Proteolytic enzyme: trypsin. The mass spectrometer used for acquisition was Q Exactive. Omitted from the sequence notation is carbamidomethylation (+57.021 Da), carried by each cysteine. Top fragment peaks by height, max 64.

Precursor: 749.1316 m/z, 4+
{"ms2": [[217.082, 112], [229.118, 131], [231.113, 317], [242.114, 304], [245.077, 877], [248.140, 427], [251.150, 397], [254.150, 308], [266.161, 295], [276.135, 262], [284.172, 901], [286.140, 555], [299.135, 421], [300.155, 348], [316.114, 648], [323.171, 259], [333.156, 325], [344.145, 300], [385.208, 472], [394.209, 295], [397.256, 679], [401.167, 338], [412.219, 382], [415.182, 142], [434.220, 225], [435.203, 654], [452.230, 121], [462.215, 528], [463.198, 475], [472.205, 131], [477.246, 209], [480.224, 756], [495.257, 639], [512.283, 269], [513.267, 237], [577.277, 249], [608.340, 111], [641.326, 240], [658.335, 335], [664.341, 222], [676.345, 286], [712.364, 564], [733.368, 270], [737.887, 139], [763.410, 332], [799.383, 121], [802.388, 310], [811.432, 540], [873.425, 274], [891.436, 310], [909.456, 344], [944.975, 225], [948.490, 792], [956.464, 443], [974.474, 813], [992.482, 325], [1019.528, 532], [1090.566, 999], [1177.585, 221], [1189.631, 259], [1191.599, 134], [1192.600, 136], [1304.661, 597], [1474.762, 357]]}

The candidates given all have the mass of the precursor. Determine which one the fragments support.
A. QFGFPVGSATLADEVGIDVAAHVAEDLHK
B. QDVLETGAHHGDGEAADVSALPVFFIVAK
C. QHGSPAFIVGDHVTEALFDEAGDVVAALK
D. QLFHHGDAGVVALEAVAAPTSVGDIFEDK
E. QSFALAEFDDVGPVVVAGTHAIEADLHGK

Answer: A, QFGFPVGSATLADEVGIDVAAHVAEDLHK.

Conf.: near certain
Peak identities: 284.172: y2, 397.256: y3, 512.283: y4, 641.326: y5, 712.364: y6, 811.432: y7, 948.490: y8, 1019.528: y9, 1090.566: y10, 1189.631: y11, 1304.661: y12, 1474.762: y14, 737.887: y14^2, 909.456: y17^2, 944.975: y18^2, 276.135: b2, 333.156: b3, 480.224: b4, 577.277: b5, 676.345: b6, 733.368: b7, 891.436: b9, 992.482: b10, 266.161: y2-H2O, 495.257: y4-NH3, 462.215: b4-H2O, 463.198: b4-NH3, 658.335: b6-H2O, 802.388: b8-H2O, 873.425: b9-H2O, 974.474: b10-H2O, 248.140: a2, 452.230: a4, 217.082: int(DE-CO), 229.118: int(EV), 245.077: int(DE), 251.150: int(LH), 254.150: int(PVG), 286.140: int(EVG), 300.155: int(LAD), 316.114: int(ADE), 344.145: int(DEV), 385.208: int(VGID), 401.167: int(DEVG), 412.219: int(PVGSA), 415.182: int(ADEV), 513.267: int(PVGSAT)